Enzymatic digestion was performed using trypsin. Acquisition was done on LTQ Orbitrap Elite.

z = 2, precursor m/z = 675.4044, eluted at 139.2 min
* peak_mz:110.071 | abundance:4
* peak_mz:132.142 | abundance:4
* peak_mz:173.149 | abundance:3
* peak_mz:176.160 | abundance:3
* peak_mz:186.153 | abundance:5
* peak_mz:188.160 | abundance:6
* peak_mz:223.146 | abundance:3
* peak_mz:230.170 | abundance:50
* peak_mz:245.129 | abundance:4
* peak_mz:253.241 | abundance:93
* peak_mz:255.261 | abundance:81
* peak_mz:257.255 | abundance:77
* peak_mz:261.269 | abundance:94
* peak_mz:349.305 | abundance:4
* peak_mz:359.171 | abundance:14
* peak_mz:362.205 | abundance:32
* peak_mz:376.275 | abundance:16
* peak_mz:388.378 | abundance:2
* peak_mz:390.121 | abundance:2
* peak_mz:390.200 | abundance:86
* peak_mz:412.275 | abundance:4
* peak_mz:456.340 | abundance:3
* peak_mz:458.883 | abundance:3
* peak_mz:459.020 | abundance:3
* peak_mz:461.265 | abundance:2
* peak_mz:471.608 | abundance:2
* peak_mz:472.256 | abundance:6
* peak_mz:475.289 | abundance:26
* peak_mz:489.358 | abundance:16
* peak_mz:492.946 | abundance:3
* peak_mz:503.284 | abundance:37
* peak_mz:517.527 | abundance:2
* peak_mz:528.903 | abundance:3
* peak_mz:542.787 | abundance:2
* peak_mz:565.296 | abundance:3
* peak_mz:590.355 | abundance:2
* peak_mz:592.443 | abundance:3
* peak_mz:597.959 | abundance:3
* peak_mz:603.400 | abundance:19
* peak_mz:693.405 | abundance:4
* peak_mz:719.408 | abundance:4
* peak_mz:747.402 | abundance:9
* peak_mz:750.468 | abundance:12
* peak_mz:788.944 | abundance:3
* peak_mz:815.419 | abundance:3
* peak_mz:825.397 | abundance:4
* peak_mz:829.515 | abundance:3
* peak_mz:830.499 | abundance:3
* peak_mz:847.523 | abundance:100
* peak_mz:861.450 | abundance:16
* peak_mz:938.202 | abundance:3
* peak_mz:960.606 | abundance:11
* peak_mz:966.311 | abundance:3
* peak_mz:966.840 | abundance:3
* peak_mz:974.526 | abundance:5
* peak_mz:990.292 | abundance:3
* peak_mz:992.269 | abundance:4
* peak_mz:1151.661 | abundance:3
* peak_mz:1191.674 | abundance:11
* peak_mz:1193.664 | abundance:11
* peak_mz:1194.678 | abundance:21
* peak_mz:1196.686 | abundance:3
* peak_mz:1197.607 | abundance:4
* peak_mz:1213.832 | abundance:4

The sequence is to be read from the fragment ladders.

Precursor at m/z 675.4044 and 2+, hence neutral mass 1348.794 Da.

Reading from the C-terminal end, the y series starts at water plus a proton (19.018):
y1 376.275: +357.257 = K(+229.16)
y2 489.358: +113.083 = L/I
y3 603.400: +114.042 = N
y4 750.468: +147.068 = F
y5 847.523: +97.055 = P
y6 960.606: +113.083 = L/I
The last y ion falls 389.20 short of MH+, which corresponds to C(+57.02) with the terminal +229.16

b series (read from the N-terminus; start 1.007, a proton):
b1 390.200: +389.193 = C(+57.02) with the terminal +229.16
b2 503.284: +113.084 = L/I
b4 747.402: +244.118 = possibly F + P, or L/I + M
b5 861.450: +114.048 = N
b6 974.526: +113.076 = L/I
Gap from the last b ion to MH+ - H2O: 357.26 = K(+229.16)

Assigned peptide (tmt)-C(cam)IPFNLK(tmt), theoretical mass 1348.794 Da. The ladders do not distinguish L from I.

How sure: 0.99
Annotation: [(230.170, "whole tag"), (359.171, "internal PFN"), (362.205, "a1"), (376.275, "y1"), (390.200, "b1"), (472.256, "internal IPFN"), (475.289, "a2"), (489.358, "y2"), (503.284, "b2"), (603.400, "y3"), (719.408, "a4"), (747.402, "b4"), (750.468, "y4"), (830.499, "y5-NH3"), (847.523, "y5"), (861.450, "b5"), (960.606, "y6"), (974.526, "b6")]